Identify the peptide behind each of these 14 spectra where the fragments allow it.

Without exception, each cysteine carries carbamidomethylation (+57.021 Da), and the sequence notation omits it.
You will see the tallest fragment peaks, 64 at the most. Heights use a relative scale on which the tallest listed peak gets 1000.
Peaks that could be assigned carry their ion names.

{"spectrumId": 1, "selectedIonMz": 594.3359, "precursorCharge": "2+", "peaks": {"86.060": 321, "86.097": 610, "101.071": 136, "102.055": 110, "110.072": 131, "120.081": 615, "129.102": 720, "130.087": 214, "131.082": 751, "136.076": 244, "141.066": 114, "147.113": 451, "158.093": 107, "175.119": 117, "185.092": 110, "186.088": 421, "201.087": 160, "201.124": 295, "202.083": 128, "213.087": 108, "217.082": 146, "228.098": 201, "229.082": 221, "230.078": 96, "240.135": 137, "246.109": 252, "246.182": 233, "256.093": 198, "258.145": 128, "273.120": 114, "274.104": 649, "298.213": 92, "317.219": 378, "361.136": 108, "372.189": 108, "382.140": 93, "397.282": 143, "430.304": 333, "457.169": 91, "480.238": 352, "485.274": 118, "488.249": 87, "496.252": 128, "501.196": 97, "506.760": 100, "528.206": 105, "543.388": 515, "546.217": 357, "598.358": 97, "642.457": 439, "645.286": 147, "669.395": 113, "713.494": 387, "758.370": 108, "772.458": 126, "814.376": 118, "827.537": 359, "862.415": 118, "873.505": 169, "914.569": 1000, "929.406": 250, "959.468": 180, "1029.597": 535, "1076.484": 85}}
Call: no confident match

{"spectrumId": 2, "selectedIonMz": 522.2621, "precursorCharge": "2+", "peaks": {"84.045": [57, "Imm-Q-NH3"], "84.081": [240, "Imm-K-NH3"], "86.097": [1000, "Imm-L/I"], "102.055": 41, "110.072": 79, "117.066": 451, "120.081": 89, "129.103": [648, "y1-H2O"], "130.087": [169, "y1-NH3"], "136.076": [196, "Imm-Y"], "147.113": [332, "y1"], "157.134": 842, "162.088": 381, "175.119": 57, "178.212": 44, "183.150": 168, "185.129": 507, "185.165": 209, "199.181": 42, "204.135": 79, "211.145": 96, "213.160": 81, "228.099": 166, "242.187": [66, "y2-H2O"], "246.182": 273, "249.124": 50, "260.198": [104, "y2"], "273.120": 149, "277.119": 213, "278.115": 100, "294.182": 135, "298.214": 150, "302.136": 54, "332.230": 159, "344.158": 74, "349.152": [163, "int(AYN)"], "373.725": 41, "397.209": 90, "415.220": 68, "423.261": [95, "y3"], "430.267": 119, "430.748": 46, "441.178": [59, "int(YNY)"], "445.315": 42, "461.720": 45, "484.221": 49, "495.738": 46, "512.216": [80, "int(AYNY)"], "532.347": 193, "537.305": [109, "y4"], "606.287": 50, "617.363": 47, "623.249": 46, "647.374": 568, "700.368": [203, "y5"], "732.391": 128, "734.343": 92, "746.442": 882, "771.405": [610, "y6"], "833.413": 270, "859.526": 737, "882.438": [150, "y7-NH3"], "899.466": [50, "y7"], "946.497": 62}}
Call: (ac)-TQAYNYLK selected as M+1
Match probability: 0.80
Not ruled out: (ac)-TQ(deam)AYNYLK - 0.05
Deamidation and a 13C precursor both add about 1 Da.

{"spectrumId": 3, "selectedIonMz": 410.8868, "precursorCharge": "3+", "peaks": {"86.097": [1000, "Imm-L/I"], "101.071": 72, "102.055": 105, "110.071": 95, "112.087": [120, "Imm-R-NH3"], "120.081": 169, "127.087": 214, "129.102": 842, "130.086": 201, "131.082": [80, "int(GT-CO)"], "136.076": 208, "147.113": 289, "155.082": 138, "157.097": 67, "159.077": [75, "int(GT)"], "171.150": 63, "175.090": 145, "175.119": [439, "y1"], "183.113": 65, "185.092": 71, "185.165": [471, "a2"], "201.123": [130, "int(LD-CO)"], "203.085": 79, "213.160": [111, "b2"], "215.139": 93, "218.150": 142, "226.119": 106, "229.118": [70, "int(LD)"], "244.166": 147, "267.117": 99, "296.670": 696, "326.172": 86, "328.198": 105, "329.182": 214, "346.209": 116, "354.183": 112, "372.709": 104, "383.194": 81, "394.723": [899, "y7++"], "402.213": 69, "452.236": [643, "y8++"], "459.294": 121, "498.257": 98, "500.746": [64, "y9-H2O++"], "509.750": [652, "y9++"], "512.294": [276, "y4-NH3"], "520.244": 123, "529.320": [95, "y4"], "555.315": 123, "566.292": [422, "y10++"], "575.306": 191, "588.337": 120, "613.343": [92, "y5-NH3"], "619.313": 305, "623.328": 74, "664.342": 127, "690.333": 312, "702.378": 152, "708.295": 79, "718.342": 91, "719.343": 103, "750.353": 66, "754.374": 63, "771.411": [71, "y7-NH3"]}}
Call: VLDN(deam)GTTPTRR
Match probability: 0.99

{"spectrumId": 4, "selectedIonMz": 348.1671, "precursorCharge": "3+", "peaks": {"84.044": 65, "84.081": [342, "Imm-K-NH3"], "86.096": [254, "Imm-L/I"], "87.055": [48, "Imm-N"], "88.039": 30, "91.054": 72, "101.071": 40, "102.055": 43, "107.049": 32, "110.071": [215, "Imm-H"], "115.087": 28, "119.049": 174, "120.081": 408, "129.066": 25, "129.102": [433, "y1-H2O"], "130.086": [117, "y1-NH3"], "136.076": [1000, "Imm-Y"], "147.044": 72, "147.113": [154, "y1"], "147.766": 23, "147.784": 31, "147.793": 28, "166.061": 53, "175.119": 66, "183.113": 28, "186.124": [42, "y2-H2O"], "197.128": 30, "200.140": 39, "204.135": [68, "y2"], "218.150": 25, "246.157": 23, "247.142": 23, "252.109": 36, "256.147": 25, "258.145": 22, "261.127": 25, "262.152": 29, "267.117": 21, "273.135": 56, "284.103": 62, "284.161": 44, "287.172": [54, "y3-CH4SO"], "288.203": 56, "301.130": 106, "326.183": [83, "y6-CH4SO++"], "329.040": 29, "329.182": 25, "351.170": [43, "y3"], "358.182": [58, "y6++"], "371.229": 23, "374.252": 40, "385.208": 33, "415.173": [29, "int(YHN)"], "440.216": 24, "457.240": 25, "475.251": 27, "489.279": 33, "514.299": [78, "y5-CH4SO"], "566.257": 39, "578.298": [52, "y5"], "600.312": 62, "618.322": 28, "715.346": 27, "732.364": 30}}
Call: YYHNLM(ox)GK selected as M+1
Match probability: 0.99

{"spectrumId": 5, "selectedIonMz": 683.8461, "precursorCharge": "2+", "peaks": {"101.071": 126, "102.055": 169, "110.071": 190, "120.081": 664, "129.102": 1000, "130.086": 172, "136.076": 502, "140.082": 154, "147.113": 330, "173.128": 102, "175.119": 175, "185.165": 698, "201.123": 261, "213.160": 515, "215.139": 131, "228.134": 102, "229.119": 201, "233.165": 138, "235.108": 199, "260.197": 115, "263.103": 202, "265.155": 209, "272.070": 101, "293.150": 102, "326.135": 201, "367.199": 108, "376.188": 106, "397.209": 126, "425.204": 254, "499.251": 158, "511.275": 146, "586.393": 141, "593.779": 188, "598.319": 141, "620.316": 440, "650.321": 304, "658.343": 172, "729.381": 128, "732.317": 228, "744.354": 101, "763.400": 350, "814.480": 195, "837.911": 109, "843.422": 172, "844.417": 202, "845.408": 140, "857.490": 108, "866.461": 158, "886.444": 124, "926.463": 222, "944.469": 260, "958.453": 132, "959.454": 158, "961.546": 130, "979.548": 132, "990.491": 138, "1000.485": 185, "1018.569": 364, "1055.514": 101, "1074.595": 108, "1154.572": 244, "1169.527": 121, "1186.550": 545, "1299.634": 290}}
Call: unknown

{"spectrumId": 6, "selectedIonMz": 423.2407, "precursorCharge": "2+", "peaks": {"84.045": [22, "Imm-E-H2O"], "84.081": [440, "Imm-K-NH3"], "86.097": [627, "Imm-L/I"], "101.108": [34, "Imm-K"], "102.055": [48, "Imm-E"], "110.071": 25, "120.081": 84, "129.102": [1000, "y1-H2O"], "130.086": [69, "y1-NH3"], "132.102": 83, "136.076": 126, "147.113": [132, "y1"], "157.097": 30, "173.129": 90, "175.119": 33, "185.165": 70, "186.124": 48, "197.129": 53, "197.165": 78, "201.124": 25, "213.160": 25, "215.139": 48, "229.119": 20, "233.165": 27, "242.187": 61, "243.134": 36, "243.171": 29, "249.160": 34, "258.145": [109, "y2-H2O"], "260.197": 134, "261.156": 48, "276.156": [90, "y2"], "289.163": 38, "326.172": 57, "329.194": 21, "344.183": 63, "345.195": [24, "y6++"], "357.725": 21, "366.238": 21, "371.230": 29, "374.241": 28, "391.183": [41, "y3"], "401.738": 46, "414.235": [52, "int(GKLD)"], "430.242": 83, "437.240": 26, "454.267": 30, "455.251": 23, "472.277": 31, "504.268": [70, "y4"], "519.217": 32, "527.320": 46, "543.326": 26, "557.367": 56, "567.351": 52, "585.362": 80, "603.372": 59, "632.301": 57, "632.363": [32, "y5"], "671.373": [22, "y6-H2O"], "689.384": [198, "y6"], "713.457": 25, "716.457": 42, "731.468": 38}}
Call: (ac)-IGKLDEK selected as M+1
Match probability: 0.90

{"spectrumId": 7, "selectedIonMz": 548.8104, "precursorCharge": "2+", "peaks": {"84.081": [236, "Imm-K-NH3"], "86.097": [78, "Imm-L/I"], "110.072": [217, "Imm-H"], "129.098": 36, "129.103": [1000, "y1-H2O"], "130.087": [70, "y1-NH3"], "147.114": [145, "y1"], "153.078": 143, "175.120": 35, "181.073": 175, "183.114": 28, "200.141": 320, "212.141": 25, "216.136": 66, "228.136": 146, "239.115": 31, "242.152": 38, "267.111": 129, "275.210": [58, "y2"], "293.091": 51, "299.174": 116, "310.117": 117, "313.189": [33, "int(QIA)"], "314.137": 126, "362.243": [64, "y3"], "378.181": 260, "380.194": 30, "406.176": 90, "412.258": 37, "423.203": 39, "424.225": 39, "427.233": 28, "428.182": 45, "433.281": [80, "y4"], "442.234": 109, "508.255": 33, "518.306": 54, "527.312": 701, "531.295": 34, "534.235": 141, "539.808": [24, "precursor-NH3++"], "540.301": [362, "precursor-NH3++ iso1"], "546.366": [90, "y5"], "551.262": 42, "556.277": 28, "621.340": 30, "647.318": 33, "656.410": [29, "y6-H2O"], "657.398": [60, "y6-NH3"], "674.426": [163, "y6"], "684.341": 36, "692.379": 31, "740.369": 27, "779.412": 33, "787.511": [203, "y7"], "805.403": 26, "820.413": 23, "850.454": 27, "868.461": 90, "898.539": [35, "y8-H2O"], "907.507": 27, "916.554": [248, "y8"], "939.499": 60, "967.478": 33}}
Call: (ac)-HEIQIASKK selected as M+1
Match probability: 0.99

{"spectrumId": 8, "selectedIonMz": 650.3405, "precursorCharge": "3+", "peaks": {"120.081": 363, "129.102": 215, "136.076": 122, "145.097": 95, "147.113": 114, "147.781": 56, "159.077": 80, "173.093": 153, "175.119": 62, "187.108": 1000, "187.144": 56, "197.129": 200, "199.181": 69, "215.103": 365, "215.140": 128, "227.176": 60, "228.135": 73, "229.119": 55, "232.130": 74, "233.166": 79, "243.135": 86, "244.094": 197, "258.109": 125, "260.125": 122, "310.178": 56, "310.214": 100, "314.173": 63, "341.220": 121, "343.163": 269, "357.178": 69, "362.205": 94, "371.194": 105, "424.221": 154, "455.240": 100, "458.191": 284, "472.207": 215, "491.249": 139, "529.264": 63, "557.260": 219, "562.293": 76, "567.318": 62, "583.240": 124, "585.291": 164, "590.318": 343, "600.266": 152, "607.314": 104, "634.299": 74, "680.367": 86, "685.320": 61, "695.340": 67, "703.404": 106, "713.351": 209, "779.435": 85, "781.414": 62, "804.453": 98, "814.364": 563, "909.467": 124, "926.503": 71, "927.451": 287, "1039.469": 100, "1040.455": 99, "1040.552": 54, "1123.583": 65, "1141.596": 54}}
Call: no peptide assigned

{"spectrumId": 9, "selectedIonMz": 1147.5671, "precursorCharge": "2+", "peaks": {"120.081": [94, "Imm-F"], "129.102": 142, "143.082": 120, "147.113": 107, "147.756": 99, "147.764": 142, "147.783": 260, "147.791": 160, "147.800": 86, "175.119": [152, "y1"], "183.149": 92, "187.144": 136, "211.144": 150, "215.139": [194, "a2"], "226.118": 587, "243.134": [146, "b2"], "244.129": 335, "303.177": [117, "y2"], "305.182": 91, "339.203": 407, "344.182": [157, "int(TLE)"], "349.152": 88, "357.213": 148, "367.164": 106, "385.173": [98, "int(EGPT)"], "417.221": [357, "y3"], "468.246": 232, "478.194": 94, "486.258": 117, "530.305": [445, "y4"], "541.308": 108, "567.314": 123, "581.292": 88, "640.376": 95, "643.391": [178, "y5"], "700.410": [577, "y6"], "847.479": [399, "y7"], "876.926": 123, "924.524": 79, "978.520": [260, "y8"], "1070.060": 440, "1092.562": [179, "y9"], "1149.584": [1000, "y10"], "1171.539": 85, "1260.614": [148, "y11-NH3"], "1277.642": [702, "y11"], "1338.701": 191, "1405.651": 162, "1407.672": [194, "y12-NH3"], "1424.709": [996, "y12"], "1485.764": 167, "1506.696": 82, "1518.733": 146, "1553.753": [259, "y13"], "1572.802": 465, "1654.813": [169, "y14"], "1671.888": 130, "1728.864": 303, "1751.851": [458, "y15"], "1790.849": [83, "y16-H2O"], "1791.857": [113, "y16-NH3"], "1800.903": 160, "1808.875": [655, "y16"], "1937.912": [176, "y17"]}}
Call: (ac)-VTLEGPTEFQGNMFGLLNQR selected as M+1
Match probability: 0.99

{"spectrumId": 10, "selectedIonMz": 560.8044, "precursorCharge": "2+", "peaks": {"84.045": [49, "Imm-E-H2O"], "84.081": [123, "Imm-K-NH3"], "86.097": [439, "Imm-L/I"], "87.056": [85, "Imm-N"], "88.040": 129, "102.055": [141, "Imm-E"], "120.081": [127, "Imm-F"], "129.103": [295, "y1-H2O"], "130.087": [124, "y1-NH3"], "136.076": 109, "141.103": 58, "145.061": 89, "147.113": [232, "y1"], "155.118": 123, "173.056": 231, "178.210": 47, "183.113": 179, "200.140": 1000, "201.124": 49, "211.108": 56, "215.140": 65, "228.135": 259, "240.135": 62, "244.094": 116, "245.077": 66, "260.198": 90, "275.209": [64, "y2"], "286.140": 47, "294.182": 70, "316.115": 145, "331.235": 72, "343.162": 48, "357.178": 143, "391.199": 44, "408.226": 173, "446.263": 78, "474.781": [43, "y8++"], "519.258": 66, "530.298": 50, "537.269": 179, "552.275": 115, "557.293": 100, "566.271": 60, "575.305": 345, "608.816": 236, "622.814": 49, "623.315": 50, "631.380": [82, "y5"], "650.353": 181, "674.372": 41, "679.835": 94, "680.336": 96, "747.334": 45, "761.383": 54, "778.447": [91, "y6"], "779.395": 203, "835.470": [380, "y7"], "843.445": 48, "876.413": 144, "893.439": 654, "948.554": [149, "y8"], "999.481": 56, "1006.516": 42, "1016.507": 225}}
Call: (ac)-ELGFENIKK selected as M+1
Match probability: 0.90

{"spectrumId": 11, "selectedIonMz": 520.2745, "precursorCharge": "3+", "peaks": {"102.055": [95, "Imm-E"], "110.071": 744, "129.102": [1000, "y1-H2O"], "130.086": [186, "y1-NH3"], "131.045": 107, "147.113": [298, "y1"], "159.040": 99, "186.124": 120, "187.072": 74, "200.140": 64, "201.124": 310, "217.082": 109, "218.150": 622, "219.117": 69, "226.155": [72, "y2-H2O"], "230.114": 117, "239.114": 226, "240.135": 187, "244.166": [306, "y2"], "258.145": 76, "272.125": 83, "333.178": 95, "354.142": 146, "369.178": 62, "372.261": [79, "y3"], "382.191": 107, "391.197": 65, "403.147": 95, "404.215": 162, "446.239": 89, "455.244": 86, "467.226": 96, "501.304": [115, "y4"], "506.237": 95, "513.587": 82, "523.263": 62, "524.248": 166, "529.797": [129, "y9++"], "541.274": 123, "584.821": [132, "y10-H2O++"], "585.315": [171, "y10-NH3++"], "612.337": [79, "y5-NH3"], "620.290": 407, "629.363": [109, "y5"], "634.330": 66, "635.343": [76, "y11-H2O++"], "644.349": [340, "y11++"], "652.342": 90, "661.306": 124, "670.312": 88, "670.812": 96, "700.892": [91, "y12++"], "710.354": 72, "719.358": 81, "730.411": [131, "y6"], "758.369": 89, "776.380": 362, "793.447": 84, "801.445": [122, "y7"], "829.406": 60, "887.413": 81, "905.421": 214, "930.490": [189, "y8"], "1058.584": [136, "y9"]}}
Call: (ac)-DLTQKEATQEKPK selected as M+1
Match probability: 0.99

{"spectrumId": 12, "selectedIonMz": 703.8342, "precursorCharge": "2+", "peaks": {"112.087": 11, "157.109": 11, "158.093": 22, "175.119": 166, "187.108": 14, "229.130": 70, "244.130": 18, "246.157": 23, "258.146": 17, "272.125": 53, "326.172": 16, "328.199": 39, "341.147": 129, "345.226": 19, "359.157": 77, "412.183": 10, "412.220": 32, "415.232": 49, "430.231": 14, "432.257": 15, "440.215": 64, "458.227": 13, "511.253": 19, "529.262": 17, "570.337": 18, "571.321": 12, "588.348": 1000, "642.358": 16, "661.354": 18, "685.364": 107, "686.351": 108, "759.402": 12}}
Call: unassigned

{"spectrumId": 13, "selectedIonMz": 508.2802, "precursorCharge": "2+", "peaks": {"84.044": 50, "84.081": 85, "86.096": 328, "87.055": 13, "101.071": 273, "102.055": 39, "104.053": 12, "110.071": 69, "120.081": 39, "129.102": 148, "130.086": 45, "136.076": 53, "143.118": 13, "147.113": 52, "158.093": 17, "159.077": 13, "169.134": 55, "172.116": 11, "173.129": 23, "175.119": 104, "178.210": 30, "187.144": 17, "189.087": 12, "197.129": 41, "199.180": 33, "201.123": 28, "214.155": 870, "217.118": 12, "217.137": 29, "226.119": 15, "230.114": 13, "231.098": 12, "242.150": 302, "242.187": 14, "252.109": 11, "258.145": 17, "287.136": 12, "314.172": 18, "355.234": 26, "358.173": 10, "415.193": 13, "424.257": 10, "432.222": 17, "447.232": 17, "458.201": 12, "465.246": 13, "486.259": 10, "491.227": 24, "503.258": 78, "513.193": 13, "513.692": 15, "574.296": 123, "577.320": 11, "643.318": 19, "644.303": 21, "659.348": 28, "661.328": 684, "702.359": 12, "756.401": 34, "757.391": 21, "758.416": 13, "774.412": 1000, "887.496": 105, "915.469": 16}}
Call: none found

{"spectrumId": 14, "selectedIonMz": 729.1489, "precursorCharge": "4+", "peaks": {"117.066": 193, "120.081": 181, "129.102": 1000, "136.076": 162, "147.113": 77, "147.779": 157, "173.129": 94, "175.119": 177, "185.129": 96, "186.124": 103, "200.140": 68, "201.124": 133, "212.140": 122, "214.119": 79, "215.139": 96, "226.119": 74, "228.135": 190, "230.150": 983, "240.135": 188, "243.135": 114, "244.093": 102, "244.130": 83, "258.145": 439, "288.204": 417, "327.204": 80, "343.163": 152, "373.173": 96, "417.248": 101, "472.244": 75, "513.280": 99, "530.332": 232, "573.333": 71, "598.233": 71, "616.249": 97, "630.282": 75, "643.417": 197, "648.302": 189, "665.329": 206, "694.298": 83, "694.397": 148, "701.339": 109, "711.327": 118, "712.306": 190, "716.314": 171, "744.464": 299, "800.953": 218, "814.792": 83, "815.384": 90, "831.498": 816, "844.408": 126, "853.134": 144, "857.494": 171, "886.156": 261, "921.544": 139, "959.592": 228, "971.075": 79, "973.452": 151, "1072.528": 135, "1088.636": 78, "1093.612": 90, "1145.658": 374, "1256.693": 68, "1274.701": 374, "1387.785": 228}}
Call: no peptide assigned

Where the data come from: Sample source (organism): Borreliella burgdorferi.